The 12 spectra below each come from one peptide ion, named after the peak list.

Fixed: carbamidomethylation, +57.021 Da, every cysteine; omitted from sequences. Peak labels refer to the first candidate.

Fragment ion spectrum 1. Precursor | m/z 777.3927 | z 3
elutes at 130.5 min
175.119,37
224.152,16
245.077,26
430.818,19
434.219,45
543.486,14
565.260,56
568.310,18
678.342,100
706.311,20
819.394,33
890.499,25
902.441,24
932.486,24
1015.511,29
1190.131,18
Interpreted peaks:
mz,ion
175.119,y1 +R
434.219,y3 +MQ
565.260,y4 +M
678.342,y5 +L
890.499,y7 +LV
819.394,b7
932.486,b8 +I
245.077,int(ED)
Ranking:
  IPIHNEDITYDELVLMMQR	0.90
Calculated monoisotopic mass: 2329.1446 Da
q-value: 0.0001
Organism: Homo sapiens

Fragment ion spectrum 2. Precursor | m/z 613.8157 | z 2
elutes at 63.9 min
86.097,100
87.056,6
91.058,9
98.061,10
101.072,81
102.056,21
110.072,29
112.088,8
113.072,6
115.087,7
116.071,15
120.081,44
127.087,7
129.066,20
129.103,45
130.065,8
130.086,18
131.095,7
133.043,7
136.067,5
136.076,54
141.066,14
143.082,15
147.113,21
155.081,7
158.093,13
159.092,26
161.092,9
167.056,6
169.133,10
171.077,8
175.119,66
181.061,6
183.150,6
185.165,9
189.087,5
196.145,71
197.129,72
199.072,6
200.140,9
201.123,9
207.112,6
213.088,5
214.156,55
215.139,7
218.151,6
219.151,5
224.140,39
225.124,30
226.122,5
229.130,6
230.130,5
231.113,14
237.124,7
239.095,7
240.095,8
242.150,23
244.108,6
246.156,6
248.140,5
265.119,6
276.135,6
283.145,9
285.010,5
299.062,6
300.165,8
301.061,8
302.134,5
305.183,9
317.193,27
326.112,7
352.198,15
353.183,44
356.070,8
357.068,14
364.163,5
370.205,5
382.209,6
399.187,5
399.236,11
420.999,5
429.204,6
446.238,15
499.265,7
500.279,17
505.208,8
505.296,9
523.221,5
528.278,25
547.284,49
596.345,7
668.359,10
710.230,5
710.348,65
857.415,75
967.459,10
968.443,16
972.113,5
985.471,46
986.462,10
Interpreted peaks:
mz,ion
175.119,y1 +R
246.156,y2 +A
317.193,y3 +A
446.238,y4 +E
547.284,y5 +T
710.348,y6 +Y
857.415,y7 +F
985.471,y8 +Q
242.150,b2 +QL
370.205,b3 +Q
158.093,y1-NH3
229.130,y2-NH3
300.165,y3-NH3
967.459,y8-H2O
968.443,y8-NH3
224.140,b2-H2O
225.124,b2-NH3
352.198,b3-H2O
353.183,b3-NH3
499.265,b4-H2O
101.072,a1
214.156,a2
115.087,int(AA-CO)
143.082,int(AA)
237.124,int(YT-CO)
248.140,int(QF-CO)
265.119,int(YT)
276.135,int(QF)
302.134,int(TEA)
86.097,immonium L/I
102.056,immonium E
112.088,immonium R-NH3
120.081,immonium F
136.076,immonium Y
Ranking:
  QLQFYTEAAR	0.99
Calculated monoisotopic mass: 1225.6091 Da
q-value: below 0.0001
Organism: Homo sapiens

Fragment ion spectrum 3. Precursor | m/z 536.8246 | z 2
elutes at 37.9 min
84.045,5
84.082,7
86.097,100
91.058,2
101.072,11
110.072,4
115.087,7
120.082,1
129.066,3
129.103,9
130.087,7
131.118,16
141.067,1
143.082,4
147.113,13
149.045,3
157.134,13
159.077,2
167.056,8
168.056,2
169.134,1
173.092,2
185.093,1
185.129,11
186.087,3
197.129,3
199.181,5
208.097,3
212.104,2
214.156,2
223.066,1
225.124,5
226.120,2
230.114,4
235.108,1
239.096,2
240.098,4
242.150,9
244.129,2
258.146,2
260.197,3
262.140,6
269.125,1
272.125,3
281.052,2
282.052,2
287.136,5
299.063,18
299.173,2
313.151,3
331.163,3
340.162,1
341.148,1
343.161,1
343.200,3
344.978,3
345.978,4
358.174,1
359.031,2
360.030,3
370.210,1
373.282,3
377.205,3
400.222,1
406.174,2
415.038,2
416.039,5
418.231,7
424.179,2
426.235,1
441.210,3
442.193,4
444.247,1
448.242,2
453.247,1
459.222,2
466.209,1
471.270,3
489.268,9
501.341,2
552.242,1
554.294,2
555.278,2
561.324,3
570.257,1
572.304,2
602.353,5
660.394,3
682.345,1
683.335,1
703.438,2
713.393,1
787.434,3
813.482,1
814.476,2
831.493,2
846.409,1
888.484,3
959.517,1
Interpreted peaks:
mz,ion
147.113,y1 +K
260.197,y2 +I
373.282,y3 +L
501.341,y4 +Q
703.438,y6 +TT
831.493,y7 +Q
242.150,b2 +LQ
370.210,b3 +Q
572.304,b5 +TT
129.103,y1-H2O
130.087,y1-NH3
813.482,y7-H2O
814.476,y7-NH3
471.270,y8-H2O++
225.124,b2-NH3
453.247,b4-H2O
554.294,b5-H2O
555.278,b5-NH3
683.335,b6-NH3
214.156,a2
313.151,int(QTT-H2O)
331.163,int(QTT)
340.162,int(QQT-H2O)
343.200,int(TQL)
358.174,int(QQT)
444.247,int(TTQL)
459.222,int(QQTT)
84.045,immonium Q-NH3
84.082,immonium K-NH3
86.097,immonium L/I
101.072,immonium Q
Ranking:
  LQQTTQLIK	0.99
Calculated monoisotopic mass: 1071.6288 Da
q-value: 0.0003
Organism: Homo sapiens

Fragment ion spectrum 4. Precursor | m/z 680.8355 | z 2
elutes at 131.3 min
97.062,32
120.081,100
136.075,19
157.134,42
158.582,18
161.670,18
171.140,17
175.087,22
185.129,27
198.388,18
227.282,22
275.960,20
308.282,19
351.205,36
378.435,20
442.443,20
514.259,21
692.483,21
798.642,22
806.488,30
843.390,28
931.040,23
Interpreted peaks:
mz,ion
351.205,y3 +GFK
514.259,y4 +Y
843.390,y7 +DDV
185.129,b2 +IA
157.134,a2
120.081,immonium F
136.075,immonium Y
Ranking:
  IAFWDDVYGFK	0.90
Calculated monoisotopic mass: 1359.6499 Da
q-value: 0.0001
Organism: Homo sapiens

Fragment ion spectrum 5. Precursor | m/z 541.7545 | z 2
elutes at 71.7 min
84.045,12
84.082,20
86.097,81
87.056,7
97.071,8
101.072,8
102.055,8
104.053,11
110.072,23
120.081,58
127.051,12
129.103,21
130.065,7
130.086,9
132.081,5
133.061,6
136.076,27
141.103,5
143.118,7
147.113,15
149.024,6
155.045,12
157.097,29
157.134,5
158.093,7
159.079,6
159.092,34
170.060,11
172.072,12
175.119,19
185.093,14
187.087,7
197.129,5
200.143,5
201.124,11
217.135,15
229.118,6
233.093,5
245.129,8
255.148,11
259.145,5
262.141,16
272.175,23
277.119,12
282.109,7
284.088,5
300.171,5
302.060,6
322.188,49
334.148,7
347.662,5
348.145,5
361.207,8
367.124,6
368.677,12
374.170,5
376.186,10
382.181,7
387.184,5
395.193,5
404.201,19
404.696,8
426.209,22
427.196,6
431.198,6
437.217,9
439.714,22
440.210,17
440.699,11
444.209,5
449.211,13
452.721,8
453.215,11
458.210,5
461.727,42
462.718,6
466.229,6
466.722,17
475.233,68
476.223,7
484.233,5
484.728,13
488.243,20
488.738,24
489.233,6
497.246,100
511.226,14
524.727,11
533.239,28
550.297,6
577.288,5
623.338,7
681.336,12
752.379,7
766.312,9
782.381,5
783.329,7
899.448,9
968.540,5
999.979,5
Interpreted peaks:
mz,ion
175.119,y1 +R
322.188,y2 +F
437.217,y3 +D
550.297,y4 +L
681.336,y5 +M
782.381,y6 +T
172.072,b2 +GN
158.093,y1-NH3
155.045,b2-NH3
284.088,b3-NH3
533.239,prec-NH3++
376.186,int(LDF)
84.045,immonium E-H2O
86.097,immonium L/I
87.056,immonium N
102.055,immonium E
104.053,immonium M
120.081,immonium F
Ranking:
  GNETMLDFR	0.99
Calculated monoisotopic mass: 1081.4862 Da
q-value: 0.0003
Organism: Homo sapiens

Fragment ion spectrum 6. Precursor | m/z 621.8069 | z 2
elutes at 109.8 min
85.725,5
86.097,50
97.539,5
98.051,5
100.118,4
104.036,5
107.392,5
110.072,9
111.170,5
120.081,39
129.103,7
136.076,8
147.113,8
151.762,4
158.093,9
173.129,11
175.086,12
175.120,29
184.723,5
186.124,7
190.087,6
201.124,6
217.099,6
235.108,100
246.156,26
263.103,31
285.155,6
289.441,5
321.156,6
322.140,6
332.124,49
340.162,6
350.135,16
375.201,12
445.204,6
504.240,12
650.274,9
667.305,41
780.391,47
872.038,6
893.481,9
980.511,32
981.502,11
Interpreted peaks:
mz,ion
175.120,y1 +R
246.156,y2 +A
375.201,y3 +E
504.240,y4 +E
667.305,y5 +Y
780.391,y6 +L
893.481,y7 +L
980.511,y8 +S
263.103,b2 +DF
350.135,b3 +S
158.093,y1-NH3
650.274,y5-NH3
332.124,b3-H2O
445.204,b4-H2O
235.108,a2
322.140,a3
173.129,int(SL-CO)
201.124,int(SL)
86.097,immonium L/I
120.081,immonium F
136.076,immonium Y
Ranking:
  DFSLLYEEAR	0.99
Calculated monoisotopic mass: 1241.5928 Da
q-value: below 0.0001
Organism: Homo sapiens

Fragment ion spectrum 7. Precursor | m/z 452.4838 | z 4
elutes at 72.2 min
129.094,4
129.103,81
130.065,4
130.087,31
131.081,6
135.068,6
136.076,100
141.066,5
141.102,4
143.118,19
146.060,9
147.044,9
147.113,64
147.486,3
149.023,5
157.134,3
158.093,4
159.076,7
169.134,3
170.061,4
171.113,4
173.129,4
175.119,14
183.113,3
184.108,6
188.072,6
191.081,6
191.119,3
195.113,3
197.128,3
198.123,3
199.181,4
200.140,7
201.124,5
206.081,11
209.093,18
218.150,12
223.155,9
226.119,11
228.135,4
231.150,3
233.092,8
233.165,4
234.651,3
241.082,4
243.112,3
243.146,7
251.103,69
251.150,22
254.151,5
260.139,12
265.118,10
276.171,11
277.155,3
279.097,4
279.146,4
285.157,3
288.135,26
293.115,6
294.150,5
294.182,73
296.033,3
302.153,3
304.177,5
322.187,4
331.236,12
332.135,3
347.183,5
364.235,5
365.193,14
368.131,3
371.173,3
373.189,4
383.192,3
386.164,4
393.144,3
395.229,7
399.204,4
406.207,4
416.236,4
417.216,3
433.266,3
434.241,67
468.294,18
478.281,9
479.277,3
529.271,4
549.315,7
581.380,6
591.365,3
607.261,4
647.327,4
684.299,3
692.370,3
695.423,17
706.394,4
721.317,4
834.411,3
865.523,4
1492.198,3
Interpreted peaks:
mz,ion
147.113,y1 +K
218.150,y2 +A
331.236,y3 +L
468.294,y4 +H
234.651,y4++
581.380,y5 +I
695.423,y6 +N
865.523,y8 +GI
433.266,y8++
279.097,b2 +DY
393.144,b3 +N
684.299,b5 +KY
129.103,y1-H2O
130.087,y1-NH3
200.140,y2-H2O
201.124,y2-NH3
251.103,a2
285.157,int(GIN)
322.187,int(HLA)
364.235,int(IHL)
365.193,int(NIH)
406.207,int(YNK)
478.281,int(INIH)
136.076,immonium Y
Ranking:
  DYNKYEEGINIHLAK	0.99
Calculated monoisotopic mass: 1805.8948 Da
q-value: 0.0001
Organism: Homo sapiens

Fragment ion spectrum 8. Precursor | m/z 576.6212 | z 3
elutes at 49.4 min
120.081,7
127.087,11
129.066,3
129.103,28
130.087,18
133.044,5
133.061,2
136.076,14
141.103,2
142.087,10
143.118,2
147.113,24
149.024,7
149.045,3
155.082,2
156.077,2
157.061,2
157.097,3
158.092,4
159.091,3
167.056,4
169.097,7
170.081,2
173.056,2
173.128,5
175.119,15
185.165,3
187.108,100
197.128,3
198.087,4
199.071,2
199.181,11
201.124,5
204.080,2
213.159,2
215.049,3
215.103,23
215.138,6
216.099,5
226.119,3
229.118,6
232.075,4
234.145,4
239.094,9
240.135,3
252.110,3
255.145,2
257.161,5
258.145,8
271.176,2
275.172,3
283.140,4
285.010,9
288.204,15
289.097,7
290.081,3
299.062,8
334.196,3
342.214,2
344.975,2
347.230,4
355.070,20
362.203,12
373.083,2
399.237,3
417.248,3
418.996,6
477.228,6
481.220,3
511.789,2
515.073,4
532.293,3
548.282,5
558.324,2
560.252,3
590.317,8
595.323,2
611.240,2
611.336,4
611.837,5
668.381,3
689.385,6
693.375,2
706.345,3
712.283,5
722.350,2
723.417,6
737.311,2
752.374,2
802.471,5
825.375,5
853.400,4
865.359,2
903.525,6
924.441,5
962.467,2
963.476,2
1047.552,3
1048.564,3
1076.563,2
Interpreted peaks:
mz,ion
147.113,y1 +K
275.172,y2 +Q
362.203,y3 +S
477.228,y4 +D
590.317,y5 +L
689.385,y6 +V
802.471,y7 +L
903.525,y8 +T
215.103,b2 +DV
129.103,y1-H2O
130.087,y1-NH3
257.161,y2-H2O
511.789,y9-H2O++
187.108,a2
258.145,a3
289.097,int(ACG)
133.044,immonium C(cam)
Ranking:
  DVACGANHTLVLDSQK	0.99
Calculated monoisotopic mass: 1726.8308 Da
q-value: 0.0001
Organism: Homo sapiens

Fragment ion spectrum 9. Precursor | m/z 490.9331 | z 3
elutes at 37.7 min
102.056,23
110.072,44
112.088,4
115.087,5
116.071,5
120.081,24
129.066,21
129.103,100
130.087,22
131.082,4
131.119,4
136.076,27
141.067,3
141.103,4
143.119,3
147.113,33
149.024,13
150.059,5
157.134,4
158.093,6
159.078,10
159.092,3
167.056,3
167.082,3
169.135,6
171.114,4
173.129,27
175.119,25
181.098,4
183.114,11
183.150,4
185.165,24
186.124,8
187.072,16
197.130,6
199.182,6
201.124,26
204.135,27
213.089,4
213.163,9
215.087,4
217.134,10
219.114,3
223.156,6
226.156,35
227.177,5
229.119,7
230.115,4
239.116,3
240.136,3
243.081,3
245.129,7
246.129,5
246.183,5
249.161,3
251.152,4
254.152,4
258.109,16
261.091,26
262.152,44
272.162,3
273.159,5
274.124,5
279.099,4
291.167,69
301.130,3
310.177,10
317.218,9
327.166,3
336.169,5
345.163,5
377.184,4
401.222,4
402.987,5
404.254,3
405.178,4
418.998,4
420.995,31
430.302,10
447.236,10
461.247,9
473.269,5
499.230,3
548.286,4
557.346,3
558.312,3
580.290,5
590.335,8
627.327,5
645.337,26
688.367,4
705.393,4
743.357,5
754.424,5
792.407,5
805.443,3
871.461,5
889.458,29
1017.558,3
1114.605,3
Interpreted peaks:
mz,ion
147.113,y1 +K
310.177,y2 +Y
447.236,y3 +H
548.286,y4 +T
645.337,y5 +P
792.407,y6 +F
889.458,y7 +P
1017.558,y8 +K
1114.605,y9 +P
129.066,b2 +AG
258.109,b3 +E
129.103,y1-H2O
130.087,y1-NH3
627.327,y5-H2O
230.115,a3
336.169,int(PTH)
499.230,int(PTHY)
580.290,int(PFPTH)
743.357,int(PFPTHY)
102.056,immonium E
110.072,immonium H
120.081,immonium F
136.076,immonium Y
Ranking:
  AGEVPKPFPTHYK	0.99
Calculated monoisotopic mass: 1469.7667 Da
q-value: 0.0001
Organism: Homo sapiens

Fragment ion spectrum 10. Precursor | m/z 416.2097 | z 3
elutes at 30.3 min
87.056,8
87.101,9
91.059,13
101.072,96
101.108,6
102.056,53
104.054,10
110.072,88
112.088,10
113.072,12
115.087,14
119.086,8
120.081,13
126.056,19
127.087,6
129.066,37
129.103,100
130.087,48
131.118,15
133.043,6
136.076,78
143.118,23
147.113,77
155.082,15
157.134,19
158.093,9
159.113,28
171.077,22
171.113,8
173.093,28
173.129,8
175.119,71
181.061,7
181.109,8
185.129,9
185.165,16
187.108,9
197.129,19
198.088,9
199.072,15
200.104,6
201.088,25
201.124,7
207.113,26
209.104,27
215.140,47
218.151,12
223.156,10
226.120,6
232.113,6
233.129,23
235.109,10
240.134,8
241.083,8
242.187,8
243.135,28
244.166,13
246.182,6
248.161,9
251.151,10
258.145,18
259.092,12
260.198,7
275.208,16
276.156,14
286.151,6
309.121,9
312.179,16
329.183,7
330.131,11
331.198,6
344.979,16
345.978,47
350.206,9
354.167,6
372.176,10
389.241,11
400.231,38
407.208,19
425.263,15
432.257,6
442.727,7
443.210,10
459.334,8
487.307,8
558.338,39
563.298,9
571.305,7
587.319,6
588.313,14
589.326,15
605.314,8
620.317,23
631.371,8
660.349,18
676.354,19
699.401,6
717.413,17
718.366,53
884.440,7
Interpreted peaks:
mz,ion
147.113,y1 +K
260.198,y2 +I
605.314,y5 +EES
676.354,y6 +A
407.208,y7++ +H
884.440,y8 +A
442.727,y8++
129.066,b2 +GA
200.104,b3 +A
129.103,y1-H2O
130.087,y1-NH3
242.187,y2-H2O
101.072,a2
330.131,int(AEE)
101.108,immonium K
102.056,immonium E
110.072,immonium H
136.076,immonium Y
Ranking:
  GAAYAHAEESIK	0.99
Calculated monoisotopic mass: 1245.5990 Da
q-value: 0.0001
Organism: Homo sapiens

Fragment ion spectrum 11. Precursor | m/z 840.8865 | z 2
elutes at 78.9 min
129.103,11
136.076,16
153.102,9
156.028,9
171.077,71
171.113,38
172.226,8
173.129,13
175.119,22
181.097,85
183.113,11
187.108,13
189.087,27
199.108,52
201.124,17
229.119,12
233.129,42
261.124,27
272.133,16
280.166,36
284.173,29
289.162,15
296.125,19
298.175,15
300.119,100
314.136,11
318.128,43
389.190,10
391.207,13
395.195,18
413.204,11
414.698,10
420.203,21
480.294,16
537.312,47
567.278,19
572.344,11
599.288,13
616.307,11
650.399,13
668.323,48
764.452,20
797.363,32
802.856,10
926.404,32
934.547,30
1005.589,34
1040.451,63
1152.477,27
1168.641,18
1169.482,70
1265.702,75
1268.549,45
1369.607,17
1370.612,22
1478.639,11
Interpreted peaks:
mz,ion
175.119,y1 +R
289.162,y2 +N
420.203,y3 +M
567.278,y4 +F
668.323,y5 +T
797.363,y6 +E
926.404,y7 +E
1040.451,y8 +N
1169.482,y9 +E
1268.549,y10 +V
1369.607,y11 +T
413.204,b4
272.133,y2-NH3
395.195,b4-H2O
187.108,a2
280.166,int(PTV-H2O)
296.125,int(DPT-H2O)
298.175,int(PTV)
314.136,int(DPT)
1370.612,y11 M+1
Ranking:
  VDPTVENEETFMNR	0.99
Calculated monoisotopic mass: 1679.7461 Da
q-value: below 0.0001
Organism: Homo sapiens

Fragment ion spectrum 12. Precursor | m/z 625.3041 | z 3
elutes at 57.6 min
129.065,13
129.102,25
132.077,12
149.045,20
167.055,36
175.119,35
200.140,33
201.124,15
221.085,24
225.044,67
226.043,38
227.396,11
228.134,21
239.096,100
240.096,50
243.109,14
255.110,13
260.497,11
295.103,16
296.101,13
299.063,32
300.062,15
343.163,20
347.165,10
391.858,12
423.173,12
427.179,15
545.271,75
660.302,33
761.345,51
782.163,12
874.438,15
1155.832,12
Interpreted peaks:
mz,ion
175.119,y1 +R
545.271,y5
660.302,y6 +D
761.345,y7 +T
874.438,y8 +L
228.134,b2 +VQ
343.163,b3 +D
200.140,a2
243.109,int(GGQ)
Ranking:
  VQDLSAGGQGSLTDSGPER	0.90
Calculated monoisotopic mass: 1872.8813 Da
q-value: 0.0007
Organism: Homo sapiens

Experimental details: The sample was prepared from Homo sapiens. Protease: trypsin. Spectra were acquired by HCD fragmentation; the instrument was Q Exactive.